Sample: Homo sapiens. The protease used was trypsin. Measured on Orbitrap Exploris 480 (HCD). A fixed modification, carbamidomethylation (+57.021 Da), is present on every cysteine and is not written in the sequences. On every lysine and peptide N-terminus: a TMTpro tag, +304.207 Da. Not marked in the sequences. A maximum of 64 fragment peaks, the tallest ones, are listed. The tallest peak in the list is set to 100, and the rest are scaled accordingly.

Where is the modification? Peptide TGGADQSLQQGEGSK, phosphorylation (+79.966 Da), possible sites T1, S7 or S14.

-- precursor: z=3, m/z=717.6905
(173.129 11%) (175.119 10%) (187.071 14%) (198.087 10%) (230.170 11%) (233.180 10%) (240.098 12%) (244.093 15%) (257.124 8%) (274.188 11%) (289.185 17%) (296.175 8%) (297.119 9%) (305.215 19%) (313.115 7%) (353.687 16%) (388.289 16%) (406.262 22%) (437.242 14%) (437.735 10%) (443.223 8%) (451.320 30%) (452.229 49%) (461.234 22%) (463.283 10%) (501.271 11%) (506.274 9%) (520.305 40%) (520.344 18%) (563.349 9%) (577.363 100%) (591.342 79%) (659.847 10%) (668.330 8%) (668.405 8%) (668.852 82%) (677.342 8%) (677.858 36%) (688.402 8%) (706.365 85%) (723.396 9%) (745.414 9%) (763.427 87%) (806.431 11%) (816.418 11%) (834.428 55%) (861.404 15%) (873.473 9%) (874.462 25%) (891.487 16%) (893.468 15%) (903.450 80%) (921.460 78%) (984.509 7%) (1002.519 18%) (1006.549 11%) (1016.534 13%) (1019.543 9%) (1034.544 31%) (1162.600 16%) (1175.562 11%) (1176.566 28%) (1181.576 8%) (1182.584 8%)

Checked against b7+ at 921.460, b8+ at 1034.544 and b9+ at 1162.600: S14 fits, no fit for S7. The ion evidence from b4+ at 591.342, b5+ at 706.365 and b7+ at 921.460 matches a modified S14 and not a modification on T1. Localized to S14: TGGADQSLQQGEGS[Phospho]K.

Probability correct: 99%
Peak identities: 187.071 (internal-AD) | 244.093 (internal-DQ) | 257.124 (internal-QQ) | 289.185 (y3-H3PO4++) | 305.215 (whole tag) | 406.262 (b1+) | 451.320 (y1+) | 463.283 (b2+) | 520.305 (b3+) | 520.344 (y2-H3PO4+) | 563.349 (a4+) | 577.363 (y3-H3PO4+) | 591.342 (b4+) | 706.365 (b5+) | 763.427 (y5-H3PO4+) | 806.431 (a6+) | 816.418 (b6-H2O+) | 834.428 (b6+) | 861.404 (y5+) | 891.487 (y6-H3PO4+) | 893.468 (a7+) | 903.450 (b7-H2O+) | 921.460 (b7+) | 1006.549 (a8+) | 1016.534 (b8-H2O+) | 1019.543 (y7-H3PO4+) | 1034.544 (b8+) | 1162.600 (b9+)